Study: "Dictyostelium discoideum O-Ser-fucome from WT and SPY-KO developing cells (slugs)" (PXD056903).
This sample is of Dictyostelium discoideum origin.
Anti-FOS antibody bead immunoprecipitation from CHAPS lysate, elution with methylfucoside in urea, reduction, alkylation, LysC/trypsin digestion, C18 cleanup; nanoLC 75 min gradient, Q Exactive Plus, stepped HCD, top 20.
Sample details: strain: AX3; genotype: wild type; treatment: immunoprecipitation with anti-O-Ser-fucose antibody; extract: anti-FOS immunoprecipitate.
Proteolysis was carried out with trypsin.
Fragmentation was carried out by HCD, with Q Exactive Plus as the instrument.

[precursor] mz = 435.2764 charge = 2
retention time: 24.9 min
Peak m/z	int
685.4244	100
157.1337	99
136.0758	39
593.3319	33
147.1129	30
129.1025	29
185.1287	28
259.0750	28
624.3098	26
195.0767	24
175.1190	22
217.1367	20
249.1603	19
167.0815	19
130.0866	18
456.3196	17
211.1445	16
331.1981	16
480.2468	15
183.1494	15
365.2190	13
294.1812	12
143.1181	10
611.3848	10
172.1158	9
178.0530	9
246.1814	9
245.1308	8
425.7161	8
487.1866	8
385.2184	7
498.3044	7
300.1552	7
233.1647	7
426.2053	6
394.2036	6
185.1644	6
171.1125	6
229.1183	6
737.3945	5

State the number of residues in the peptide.
9 residues.

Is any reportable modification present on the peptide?
The answer is no.

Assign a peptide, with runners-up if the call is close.
AIGATPLVK (95%)

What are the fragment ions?
  129.10 y1-H2O
  130.09 y1-NH3
  143.12 internal IG-CO
  147.11 y1
  157.13 a2
  171.11 internal IG
  183.15 internal PL-CO
  185.13 b2
  211.14 internal PL
  246.18 y2
  456.32 y4
  685.42 y7

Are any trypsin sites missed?
No missed sites.